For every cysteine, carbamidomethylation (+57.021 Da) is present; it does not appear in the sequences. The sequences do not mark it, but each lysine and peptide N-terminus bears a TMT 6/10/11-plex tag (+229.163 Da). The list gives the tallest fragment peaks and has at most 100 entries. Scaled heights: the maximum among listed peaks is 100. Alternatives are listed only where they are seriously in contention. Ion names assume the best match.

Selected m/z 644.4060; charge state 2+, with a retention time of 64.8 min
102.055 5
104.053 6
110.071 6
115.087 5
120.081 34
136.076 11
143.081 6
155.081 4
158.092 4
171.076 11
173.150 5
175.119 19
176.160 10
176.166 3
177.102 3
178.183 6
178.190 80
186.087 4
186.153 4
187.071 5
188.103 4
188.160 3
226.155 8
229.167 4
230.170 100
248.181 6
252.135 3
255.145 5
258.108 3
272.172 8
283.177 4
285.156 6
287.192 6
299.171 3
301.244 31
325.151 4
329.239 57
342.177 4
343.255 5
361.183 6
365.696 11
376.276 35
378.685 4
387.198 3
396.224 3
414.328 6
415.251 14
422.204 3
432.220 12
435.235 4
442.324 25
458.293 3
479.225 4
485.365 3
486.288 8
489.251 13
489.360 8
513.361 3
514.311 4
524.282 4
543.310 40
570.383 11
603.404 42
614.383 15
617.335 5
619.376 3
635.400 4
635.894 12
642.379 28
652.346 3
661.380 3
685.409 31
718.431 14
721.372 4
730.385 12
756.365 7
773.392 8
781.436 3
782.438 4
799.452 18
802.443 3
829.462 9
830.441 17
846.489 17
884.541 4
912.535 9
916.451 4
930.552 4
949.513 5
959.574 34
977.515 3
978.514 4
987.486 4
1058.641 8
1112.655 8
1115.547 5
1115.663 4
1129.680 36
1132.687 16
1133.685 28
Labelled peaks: cleaved tag at 230.170; a1 at 301.244; b1 at 329.239; y1 at 376.276; a2 at 414.328; b2 at 442.324; y2 at 489.360; b3 at 570.383; y3 at 603.404; precursor-H2O^2 at 635.400; precursor-NH3^2 at 635.894; b4 at 685.409; y4 at 718.431; b5-H2O at 781.436; b5 at 799.452; y5-NH3 at 829.462; y5 at 846.489; a6 at 884.541; b6 at 912.535; y6 at 959.574
Candidates:
- VIQN[+0.9840]NLK (very high, 99%)
Precursor mass error: +0.8 ppm
Cleavages seen: 6 of 6
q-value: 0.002
Organism: Homo sapiens
Precursor neutral mass: 1286.797 Da

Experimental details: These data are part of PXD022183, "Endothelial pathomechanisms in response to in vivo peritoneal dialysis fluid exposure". The sample was prepared from Homo sapiens. The digestion used trypsin. The instrument in this experiment was Q Exactive; ions were fragmented by HCD.